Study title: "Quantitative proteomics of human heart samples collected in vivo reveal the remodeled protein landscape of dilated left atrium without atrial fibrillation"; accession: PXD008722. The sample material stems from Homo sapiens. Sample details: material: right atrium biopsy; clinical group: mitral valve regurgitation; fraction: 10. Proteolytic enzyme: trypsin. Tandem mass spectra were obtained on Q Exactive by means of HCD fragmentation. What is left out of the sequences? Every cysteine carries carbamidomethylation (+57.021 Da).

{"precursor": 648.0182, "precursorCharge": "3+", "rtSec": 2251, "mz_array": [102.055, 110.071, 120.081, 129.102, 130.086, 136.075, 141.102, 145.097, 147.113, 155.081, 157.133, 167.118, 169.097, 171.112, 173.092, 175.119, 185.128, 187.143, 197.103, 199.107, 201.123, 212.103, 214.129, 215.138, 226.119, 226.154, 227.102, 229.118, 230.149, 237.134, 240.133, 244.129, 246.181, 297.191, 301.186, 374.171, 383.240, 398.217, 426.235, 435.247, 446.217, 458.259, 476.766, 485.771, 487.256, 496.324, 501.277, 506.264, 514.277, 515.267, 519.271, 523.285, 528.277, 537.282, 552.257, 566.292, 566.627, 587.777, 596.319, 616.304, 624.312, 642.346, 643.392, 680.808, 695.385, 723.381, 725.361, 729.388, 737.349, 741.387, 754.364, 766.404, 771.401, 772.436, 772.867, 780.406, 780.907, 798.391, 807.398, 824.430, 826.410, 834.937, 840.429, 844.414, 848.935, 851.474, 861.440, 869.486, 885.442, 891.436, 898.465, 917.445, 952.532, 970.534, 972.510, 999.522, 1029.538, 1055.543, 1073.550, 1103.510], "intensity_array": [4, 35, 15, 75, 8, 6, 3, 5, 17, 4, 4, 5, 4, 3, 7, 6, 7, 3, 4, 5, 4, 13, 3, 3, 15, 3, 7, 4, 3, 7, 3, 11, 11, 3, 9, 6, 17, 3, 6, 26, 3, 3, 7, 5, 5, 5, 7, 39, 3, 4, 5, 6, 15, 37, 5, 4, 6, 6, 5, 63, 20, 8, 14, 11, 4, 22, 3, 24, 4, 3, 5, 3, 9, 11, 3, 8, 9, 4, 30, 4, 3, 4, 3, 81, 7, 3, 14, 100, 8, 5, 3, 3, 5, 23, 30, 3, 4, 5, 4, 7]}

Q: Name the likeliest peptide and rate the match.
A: GRSSLDLDKTPEFLHVK (near certain)

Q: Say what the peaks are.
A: 869.486 [y7], 844.414 [b8], 129.102 [y1-H2O], 616.304 [b6], 537.282 [b10++], 110.071 [imm. H], 972.510 [b9], 435.247 [y7++], 729.388 [b7], 970.534 [y8], 723.381 [internal PEFLHV], 624.312 [internal PEFLH], 383.240 [y3], 147.113 [y1], 528.277 [b10-H2O++], 120.081 [imm. F], 643.392 [y5], 246.181 [y2], 244.129 [internal DK], 772.436 [y6], 780.907 [b14++ iso1], 771.401 [b14-H2O++], 130.086 [y1-NH3], 642.346 [precursor-NH3+++], 780.406 [b14++], 237.134 [internal HV], 227.102 [internal PE], 476.766 [y8-H2O++], 848.935 [b15++], 501.277 [b5], 374.171 [internal PEF], 485.771 [y8++], 487.256 [internal PEFL], 1055.543 [b10-H2O], 199.107 [internal TP], 496.324 [y4], 952.532 [y8-H2O], 102.055 [imm. E], 1073.550 [b10], 201.123 [internal SL], 229.118 [internal LD], 197.103 [b2-NH3], 826.410 [b8-H2O], 398.217 [internal FLH], 230.149 [internal KT], 214.129 [b2], 851.474 [y7-H2O], 840.429 [b15-NH3++], 898.465 [b16++], 458.259 [internal LDKT], 171.112 [internal TP-CO]

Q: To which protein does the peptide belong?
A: Nebulette (NEBL, O76041), residues 385 to 401.

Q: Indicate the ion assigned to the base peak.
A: m/z 869.486 is identified as y7, representing the last 7 residues (PEFLHVK), charge 1+.